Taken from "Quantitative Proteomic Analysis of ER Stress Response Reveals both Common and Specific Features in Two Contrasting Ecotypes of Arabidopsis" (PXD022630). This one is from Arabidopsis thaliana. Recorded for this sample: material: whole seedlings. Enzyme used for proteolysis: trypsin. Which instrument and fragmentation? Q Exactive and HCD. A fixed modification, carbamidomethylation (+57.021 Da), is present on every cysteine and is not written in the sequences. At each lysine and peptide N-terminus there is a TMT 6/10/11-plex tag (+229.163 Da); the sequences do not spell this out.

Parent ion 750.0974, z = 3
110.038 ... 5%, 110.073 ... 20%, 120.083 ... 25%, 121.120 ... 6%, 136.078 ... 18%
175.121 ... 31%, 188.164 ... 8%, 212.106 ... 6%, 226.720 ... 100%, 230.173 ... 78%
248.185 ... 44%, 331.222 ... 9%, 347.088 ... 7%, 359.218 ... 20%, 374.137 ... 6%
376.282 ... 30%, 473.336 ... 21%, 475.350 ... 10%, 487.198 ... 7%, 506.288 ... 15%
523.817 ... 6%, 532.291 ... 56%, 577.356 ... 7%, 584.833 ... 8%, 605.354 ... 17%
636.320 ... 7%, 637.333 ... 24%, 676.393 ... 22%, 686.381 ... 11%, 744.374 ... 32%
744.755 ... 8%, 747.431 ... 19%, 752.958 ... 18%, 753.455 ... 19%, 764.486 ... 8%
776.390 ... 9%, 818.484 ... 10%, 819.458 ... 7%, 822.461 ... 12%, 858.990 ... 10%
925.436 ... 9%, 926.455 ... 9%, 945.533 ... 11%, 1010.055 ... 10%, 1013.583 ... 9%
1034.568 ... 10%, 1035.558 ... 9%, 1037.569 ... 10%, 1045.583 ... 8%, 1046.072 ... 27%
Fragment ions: 175.12 y1 +R, 532.29 y5, 744.37 y7 +PD, 822.46 y14^2, 945.53 y16^2 +FV, 359.22 b1 +E, 506.29 b2 +F, 605.35 b3 +V, 676.39 b4 +A, 747.43 b5 +A, 818.48 b6 +A, 1034.57 b8 +SE, 752.96 b10^2 +LK, 858.99 b12^2 +PD, 1037.57 b16^2, 331.22 a1, 577.36 a3, 120.08 imm F, 230.17 intact tag, 753.46 b10^2 13C, 1035.56 b8 13C
Ranked matches:
1. EFVAAASELKPDSGVNR	99%
Modifications: only the fixed ones
Calculated monoisotopic mass: 2247.2265 Da
Mass error: +19.5 ppm
Share of listed intensity explained: 49%
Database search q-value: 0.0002
Order not fixed by the main ion series: S7-E8, L9-K10, P11-D12, S13-N16